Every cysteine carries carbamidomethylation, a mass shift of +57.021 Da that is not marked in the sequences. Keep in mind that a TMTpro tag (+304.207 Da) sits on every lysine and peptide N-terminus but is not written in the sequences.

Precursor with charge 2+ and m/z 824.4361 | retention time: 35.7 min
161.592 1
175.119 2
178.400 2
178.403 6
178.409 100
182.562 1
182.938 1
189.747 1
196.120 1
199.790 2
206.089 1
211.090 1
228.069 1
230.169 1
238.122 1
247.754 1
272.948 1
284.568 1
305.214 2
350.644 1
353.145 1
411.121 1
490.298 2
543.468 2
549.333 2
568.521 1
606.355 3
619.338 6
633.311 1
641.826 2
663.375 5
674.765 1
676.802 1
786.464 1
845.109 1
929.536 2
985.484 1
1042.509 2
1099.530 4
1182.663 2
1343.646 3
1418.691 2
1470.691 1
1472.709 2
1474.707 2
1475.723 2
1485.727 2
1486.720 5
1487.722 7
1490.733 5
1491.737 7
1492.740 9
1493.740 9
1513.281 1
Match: PFGGPPGDELTTR (fairly high)
Elemental formula: C67[13C]7H115N17[15N]2O23
Error: -0.7 ppm
Bond coverage: 6 of 12
Species: Homo sapiens
Observed mass: 1646.858 Da
Order taken from the database: P1-F2, P5-D8, L10-T12
Annotation:
| m/z | ion |
|---|---|
| 175.12 | y(1) |
| 305.21 | whole tag |
| 490.30 | y(4) |
| 549.33 | b(2) |
| 606.36 | b(3) |
| 619.34 | y(5) |
| 663.38 | b(4) |
| 985.48 | y(9) |
| 1042.51 | y(10) |
| 1099.53 | y(11) |

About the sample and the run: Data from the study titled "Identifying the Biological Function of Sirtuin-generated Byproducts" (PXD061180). The sample derives from Homo sapiens. The sample: strain: HCT116; material: cell lysate; extract: soluble fraction after 48-58 °C heat gradient; multiplexed treatments: water control, O-acetyl-ADP-ribose, ADP-ribose, nicotinamide, NAD, AMP (1 mM each). Digestion was done with trypsin. Instrument: Orbitrap Fusion Lumos, HCD.